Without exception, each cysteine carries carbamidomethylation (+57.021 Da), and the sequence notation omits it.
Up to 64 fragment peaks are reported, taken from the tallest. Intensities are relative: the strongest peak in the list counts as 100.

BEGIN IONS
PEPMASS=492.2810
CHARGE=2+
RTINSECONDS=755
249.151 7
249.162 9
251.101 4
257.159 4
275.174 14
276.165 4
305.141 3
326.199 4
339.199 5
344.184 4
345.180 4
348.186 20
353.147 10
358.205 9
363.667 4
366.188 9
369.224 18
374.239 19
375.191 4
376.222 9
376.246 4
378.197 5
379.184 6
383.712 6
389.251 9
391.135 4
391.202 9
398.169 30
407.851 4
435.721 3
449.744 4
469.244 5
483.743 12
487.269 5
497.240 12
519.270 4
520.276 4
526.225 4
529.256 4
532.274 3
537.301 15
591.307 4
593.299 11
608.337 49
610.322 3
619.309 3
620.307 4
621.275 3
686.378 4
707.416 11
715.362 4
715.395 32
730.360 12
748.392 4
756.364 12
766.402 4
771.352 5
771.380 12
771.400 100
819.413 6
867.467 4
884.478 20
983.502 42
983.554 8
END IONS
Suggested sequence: VLYAYVQK
Assignment confidence: confident, 99%
Elemental formula: C48H74N10O12
Bond coverage: 6 of 7
Source protein: Protein BZZ1 (BZZ1, P38822)
Location: 500-507
Species: Saccharomyces cerevisiae
Observed mass: 982.547 Da
Order taken from the database: Q7-K8
Assigned peaks: y2-H2O at 257.159, y2 at 275.174, y3 at 374.239, b3 at 376.222, int(YAY) at 398.169, int(YAYV) at 497.240, y4-NH3 at 520.276, y4 at 537.301, y5-NH3 at 591.307, y5 at 608.337, b5 at 610.322, y6 at 771.400, y7-NH3 at 867.467, y7 at 884.478, p at 983.554

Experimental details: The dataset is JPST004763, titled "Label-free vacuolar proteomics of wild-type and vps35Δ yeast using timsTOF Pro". The sample originates from Saccharomyces cerevisiae. Recorded for this sample: strain: BY4741; material: isolated vacuoles; genotype: vps35 deletion; time: stationary phase. Protein digestion was performed with trypsin. The measurements were made on timsTOF Pro.